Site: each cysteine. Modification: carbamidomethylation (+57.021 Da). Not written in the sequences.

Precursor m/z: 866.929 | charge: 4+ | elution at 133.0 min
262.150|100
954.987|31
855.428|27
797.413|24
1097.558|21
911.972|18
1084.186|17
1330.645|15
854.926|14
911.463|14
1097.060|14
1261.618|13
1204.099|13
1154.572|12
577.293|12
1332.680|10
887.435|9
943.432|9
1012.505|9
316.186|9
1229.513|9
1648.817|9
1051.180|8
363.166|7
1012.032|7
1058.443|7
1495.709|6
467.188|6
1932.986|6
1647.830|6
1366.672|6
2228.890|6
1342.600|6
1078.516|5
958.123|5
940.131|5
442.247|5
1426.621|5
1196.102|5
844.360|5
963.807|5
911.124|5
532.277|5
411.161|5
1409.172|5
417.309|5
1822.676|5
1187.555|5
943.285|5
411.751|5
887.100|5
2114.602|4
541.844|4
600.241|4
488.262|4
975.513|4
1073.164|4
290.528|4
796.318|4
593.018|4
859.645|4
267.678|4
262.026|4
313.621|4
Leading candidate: TITNFASAHDVDGNLSIDYLLNDRLESIDSR
Confidence: 99%
Next best: none found
Molecular formula: C148H234N42O54
Theoretical neutral mass: 3463.6856 Da
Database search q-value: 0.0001
From protein: protein-glutamine gamma-glutamyltransferase (tgm2l, A0A671VEC6)
Residues: 358-388
Organism: Sparus aurata
Fragment annotation: 262.15: y2, 316.19: b3, 363.17: int. TNF, 411.16: int. SAHD, 467.19: int. HDVD, 488.26: y8²⁺, 577.29: b5, 797.41: y13²⁺, 854.93: y14²⁺, 855.43: y14²⁺+i, 887.10: y23³⁺, 887.44: y23³⁺+i, 911.46: y15²⁺, 911.97: y15²⁺+i, 954.99: y16²⁺, 975.51: y8, 1012.51: y27³⁺, 1084.19: y29³⁺, 1097.06: y19²⁺, 1097.56: y19²⁺+i, 1154.57: y20²⁺, 1187.56: y10-NH3, 1204.10: y21²⁺, 1261.62: y22²⁺, 1409.17: y25²⁺, 1426.62: b14-NH3

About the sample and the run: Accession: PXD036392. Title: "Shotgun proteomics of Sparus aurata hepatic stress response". The sample was obtained from Sparus aurata. Experimental condition: material: liver; trial: overcrowding; time: 54 days. The proteins had been digested by trypsin. Data acquired on Q Exactive.